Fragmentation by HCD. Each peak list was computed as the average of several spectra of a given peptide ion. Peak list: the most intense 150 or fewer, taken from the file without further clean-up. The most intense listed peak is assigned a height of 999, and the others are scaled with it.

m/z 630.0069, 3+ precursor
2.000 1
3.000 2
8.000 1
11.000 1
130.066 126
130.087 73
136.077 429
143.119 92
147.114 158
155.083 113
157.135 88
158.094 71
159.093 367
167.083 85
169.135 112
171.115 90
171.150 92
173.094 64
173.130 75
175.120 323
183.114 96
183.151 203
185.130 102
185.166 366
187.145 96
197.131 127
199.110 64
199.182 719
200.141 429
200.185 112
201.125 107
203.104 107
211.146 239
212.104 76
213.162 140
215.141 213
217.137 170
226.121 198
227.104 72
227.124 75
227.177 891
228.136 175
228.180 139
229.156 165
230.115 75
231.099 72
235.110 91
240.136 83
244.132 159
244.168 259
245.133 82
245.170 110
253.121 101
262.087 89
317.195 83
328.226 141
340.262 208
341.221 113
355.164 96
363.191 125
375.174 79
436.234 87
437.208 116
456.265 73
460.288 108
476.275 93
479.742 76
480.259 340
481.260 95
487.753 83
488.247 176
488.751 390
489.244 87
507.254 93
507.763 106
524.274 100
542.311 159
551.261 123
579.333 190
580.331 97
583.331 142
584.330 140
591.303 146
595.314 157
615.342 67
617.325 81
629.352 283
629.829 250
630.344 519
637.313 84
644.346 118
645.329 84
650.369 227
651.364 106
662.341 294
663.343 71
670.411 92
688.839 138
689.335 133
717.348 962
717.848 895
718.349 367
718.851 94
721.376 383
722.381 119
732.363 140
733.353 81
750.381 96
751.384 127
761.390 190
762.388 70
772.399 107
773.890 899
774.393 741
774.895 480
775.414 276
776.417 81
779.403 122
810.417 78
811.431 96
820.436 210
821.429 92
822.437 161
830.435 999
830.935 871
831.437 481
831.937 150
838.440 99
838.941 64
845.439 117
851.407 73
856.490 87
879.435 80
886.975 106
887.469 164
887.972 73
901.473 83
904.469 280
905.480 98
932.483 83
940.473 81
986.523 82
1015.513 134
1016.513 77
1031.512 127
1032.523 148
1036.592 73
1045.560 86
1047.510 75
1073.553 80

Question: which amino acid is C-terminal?
Lysine, written K.

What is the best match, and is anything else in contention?
VIKESLWQELADITDK
Reliability: 99%

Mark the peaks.
147.114: y1+; 363.191: y3+; 476.275: y4+; 591.303: y5+; 662.341: y6+; 775.414: y7+; 904.469: y8+; 1032.523: y9+; 838.440: y14++; 213.162: b2+; 670.411: b6+; 856.490: b7+; 130.087: y1-NH3+; 244.132: y2-H2O+; 173.094: y3-H2O++; 1015.513: y9-NH3+; 507.763: y9-H2O++; 185.166: a2+; 159.093: Imm-W; 663.343: y6+ isotope; 776.417: y7+ isotope; 838.941: y14++ isotope; 905.480: y8+ isotope; 1016.513: y9-NH3+ isotope

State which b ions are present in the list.
b2, b6 and b7.

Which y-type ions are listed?
y1, y3, y4, y5, y6, y7, y8, y9 and y14.

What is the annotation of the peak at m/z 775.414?
The peak at m/z 775.414 comes from y7+, that is, the last 7 residues (LADITDK), charge 1+.